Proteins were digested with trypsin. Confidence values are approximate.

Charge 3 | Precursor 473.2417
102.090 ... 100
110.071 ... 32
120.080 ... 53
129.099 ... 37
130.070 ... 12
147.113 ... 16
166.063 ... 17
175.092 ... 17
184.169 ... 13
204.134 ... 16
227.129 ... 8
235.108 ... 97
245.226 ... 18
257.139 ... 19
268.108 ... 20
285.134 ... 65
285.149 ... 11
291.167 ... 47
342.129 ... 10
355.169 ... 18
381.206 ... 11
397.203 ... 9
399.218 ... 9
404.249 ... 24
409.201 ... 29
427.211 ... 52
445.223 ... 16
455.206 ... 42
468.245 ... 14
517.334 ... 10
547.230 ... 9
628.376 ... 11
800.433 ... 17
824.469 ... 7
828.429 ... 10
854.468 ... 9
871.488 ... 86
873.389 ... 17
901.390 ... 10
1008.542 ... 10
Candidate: DFFHPEQLISGK
Match confidence: 99%
Molecular formula: C66H96N16O19; Calculated mass: 1416.7038 Da; Matched intensity: 52%; Bonds covered: 7 of 11; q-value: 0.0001; Measured neutral mass: 1416.703 Da; Stretches of unproven order: D1-F3, P5-Q7
What each peak is:
a2	235.108
y8	871.488
int(FH)	285.134
imm. F	120.080
y3	291.167
imm. H	110.071
y4	404.249
int(FH-CO)	257.139
a7	873.389
y1	147.113
y2	204.134
int(PEQL)	468.245
y9	1008.542
y5	517.334
b7	901.390
y8-NH3	854.468
b4	547.230